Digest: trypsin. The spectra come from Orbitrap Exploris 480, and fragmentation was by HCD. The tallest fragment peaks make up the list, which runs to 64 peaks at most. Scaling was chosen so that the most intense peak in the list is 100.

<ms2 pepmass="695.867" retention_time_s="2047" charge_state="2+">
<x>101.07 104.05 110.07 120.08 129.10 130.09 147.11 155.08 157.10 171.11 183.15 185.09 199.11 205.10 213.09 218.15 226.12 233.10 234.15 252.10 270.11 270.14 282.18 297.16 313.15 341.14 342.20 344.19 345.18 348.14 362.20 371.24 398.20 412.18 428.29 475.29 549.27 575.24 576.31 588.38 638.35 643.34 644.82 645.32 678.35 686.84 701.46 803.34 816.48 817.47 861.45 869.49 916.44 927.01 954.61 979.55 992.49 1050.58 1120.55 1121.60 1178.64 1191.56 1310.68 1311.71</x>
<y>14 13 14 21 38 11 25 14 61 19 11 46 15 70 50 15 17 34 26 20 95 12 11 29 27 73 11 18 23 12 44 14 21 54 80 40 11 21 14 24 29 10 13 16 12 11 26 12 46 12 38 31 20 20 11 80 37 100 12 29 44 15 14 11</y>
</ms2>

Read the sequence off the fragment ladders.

The precursor sits at m/z 695.867 with charge 2+, so the neutral mass is 1389.719 Da.

y ions: C-terminus first, starting mass water plus a proton (19.018):
y1 147.11: +128.09 = K
y2 234.15: +87.04 = S
y3 362.20: +128.05 = Q
y4 475.29: +113.09 = L/I
y5 588.38: +113.09 = L/I
y6 701.46: +113.08 = L/I
y7 816.48: +115.02 = D
y8 979.55: +163.07 = Y
y9 1050.58: +71.03 = A
y? 1178.64: +128.06 = a mass that would fit Q, or A + G
Delta mass, final y ion to intact peptide (MH+): 212.09 = a mass that would fit D + P

Take a proton (1.007) as the start and read the b series from the N-terminus:
b2 213.09: +212.08 = a mass that would fit D + P
b3 270.11: +57.02 = G
b4 341.14: +71.03 = A
b5 412.18: +71.04 = A
b6 575.24: +163.06 = Y
b? 916.44: +341.20 = a stretch of undetermined residues

Sequence with mass gaps: [212.08 Da]GAAYDLLLQSK. I and L are not distinguished.

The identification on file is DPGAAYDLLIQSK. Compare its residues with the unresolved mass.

212.08 = DP (calculated 212.080)
Peptide mass: 1389.714 Da (calculated).

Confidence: 0.99
Peak assignments: 101.07 [imm. Q], 129.10 [y1-18], 130.09 [y1-17], 147.11 [y1], 155.08 [internal PG], 185.09 [a2], 213.09 [b2], 226.12 [internal PGA], 234.15 [y2], 252.10 [b3-18], 270.11 [b3], 297.16 [internal PGAA], 313.15 [a4], 341.14 [b4], 342.20 [internal DLL], 344.19 [y3-18], 345.18 [y3-17], 362.20 [y3], 412.18 [b5], 475.29 [y4], 575.24 [b6], 588.38 [y5], 638.35 [y12(2+)], 701.46 [y6], 816.48 [y7], 916.44 [b9], 979.55 [y8], 1050.58 [y9], 1178.64 [y11]
Likely interfering peptide: TPAQMGAALAEAMK, 2+, precursor 695.34. Ions: 199.11 [b2], 270.14 [b3], 398.20 [b4], 549.27 [y5], 861.45 [y9], 992.49 [y10], 1120.55 [y11]